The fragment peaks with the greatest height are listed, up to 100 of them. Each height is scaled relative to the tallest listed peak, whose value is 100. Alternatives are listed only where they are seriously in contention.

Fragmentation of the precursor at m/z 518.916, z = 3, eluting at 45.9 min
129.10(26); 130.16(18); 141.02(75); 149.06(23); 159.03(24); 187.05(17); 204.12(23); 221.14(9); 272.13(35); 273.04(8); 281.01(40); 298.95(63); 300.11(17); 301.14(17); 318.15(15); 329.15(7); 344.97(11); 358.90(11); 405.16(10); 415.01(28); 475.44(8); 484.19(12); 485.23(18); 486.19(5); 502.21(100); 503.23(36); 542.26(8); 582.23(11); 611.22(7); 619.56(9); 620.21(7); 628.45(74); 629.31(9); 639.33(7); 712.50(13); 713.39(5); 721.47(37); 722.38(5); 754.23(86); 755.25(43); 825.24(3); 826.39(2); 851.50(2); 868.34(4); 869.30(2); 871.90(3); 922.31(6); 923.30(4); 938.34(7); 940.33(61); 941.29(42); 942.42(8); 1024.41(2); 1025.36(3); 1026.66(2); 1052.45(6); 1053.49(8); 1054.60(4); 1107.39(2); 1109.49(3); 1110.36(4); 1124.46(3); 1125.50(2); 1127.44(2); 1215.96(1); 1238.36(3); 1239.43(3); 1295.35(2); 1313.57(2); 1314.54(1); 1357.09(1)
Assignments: [(129.10, "y1-H2O"), (159.03, "W immonium"), (187.05, "y2-NH3"), (204.12, "y2"), (272.13, "a2"), (301.14, "y3-NH3"), (318.15, "y3"), (329.15, "a3"), (405.16, "y4"), (484.19, "y5-H2O"), (485.23, "y5-NH3"), (486.19, "y5-NH3 M+1"), (502.21, "y5"), (503.23, "y5 M+1"), (542.26, "y9(2+)"), (611.22, "b5-NH3"), (619.56, "b10(2+) or y11-H2O(2+)"), (628.45, "y11(2+)"), (712.50, "y12-H2O(2+)"), (721.47, "y12(2+)"), (938.34, "b7"), (1053.49, "b8"), (1054.60, "b8 M+1")]
Best match: LWGDRYFDPSNGK
How sure: 99%
Close rivals: none
Chemical formula: C71H99N19O21
Calculated mass: 1553.7263 Da
Explained intensity: 44%
Backbone bonds with an ion: 8 of 12
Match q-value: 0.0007
Observed mass: 1553.726 Da
Order taken from the database: G3-D4, R5-F7, G12-K13

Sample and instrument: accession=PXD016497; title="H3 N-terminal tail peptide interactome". The specimen is from Xenopus laevis. Recorded for this sample: material: egg extract; extract: biotinylated H3.3 N-terminal tail peptide pull-down, streptavidin beads. The digesting enzyme was trypsin. The peptide ions were fragmented by HCD; the mass spectrometer was Orbitrap Fusion. MS2 resolution: low (0.5 m/z tolerance).